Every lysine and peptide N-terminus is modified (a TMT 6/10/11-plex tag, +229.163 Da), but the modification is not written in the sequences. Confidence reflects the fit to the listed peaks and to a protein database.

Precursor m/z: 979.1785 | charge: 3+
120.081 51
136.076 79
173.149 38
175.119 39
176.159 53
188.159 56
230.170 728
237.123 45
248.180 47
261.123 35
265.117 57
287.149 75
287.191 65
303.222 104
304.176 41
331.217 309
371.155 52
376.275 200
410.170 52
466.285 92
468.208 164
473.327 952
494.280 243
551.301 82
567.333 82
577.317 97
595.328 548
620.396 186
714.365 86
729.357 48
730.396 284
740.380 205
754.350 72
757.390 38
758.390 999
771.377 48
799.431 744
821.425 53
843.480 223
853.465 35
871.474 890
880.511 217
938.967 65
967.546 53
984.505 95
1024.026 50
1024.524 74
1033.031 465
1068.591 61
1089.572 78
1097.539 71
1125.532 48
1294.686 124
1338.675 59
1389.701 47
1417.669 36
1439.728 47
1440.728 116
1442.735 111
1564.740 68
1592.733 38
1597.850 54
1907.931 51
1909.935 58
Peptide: TYTYLPPGTDFRPETSPYFPK (high)
PTMs: only the fixed ones; Chemical formula: C134[13C]8H205N27[15N]2O38; Calculated mass: 2934.5209 Da; Precursor mass error: -2.5 ppm; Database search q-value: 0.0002; Protein's organism: Drosophila melanogaster; Stretches of unproven order: P7-D10, F11-R12, P13-E14, P17-Y18
Identified fragments:
120.081 51 immonium F
136.076 79 immonium Y
173.149 38 ?
175.119 39 ?
176.159 53 ?
188.159 56 ?
230.170 728 intact tag
237.123 45 internal YT-CO
248.180 47 ?
261.123 35 internal PY
265.117 57 internal YT
287.149 75 ?
287.191 65 ?
303.222 104 a1
304.176 41 internal FR
331.217 309 b1
371.155 52 internal PGTD
376.275 200 y1
410.170 52 ?
466.285 92 a2
468.208 164 internal PPGTD
473.327 952 y2
494.280 243 b2
551.301 82 ?
567.333 82 a3
577.317 97 b3-H2O
595.328 548 b3
620.396 186 y3
714.365 86 ?
729.357 48 ?
730.396 284 a4
740.380 205 b4-H2O
754.350 72 ?
757.390 38 ?
758.390 999 b4
771.377 48 ?
799.431 744 y11^2
821.425 53 b12^2
843.480 223 a5
853.465 35 b5-H2O
871.474 890 b5
880.511 217 y5
938.967 65 ?
967.546 53 y6
984.505 95 y15^2
1024.026 50 y16-H2O^2
1024.524 74 y16-NH3^2
1033.031 465 y16^2
1068.591 61 y7
1089.572 78 y17^2
1097.539 71 ?
1125.532 48 ?
1294.686 124 y9
1338.675 59 b10
1389.701 47 ?
1417.669 36 ?
1439.728 47 ?
1440.728 116 ?
1442.735 111 ?
1564.740 68 ?
1592.733 38 ?
1597.850 54 y11
1907.931 51 ?
1909.935 58 ?

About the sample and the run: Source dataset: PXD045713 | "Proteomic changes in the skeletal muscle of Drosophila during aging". organism=Drosophila melanogaster. Sample details: run type: fraction series; strain: w1118; material: thorax (skeletal muscle), male; mixed conditions: age 1 week and 8 weeks; fraction: 1. The protease here was trypsin. Note that the data were acquired on Orbitrap Fusion with HCD fragmentation.